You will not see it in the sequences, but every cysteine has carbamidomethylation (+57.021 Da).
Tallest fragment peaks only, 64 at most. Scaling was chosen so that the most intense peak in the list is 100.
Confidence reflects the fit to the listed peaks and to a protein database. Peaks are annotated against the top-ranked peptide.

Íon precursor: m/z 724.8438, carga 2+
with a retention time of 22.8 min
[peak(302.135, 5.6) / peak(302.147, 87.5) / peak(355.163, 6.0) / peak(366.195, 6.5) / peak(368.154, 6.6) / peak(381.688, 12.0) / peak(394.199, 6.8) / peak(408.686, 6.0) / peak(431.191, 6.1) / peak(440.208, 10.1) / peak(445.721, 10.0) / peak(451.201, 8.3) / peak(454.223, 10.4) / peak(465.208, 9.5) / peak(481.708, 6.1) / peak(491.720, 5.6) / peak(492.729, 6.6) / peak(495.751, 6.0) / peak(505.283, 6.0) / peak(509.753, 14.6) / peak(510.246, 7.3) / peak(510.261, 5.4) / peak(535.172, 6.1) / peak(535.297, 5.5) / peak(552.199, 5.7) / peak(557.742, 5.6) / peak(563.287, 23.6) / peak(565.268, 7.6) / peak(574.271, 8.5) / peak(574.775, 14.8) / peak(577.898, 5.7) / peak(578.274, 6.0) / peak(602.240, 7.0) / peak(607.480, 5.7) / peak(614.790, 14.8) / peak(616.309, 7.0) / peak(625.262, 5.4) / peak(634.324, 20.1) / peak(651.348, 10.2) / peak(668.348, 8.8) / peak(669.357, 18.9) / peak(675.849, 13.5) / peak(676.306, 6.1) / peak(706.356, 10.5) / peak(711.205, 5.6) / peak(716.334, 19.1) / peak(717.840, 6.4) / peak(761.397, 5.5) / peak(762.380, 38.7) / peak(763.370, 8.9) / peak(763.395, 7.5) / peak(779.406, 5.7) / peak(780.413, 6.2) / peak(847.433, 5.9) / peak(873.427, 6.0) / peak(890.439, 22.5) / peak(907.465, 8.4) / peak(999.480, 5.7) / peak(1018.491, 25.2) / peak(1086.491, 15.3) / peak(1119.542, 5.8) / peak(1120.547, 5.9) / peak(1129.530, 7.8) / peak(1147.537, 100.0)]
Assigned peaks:
302.15 y2 +PW
431.19 y3 +E
999.48 y8
563.29 b5
634.32 b6 +A
762.38 b7 +Q
890.44 b8 +Q
445.72 b8++
1018.49 b9 +Q
509.75 b9++
1147.54 b10 +E
574.27 b10++
616.31 b6-H2O
1129.53 b10-H2O
565.27 b10-H2O++
1119.54 a10
716.33 precursor-NH3++
1120.55 a10 isotope
Rank 1: NPTHLAQQQEPW (confidence 99%)
Modified residues: none | Bond coverage: 7 of 11 | Stretches of unproven order: N1-H4, P11-W12

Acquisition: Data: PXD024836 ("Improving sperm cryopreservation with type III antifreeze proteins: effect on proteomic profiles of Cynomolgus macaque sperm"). Proteins were cut into peptides with trypsin. Source instrument: timsTOF Pro.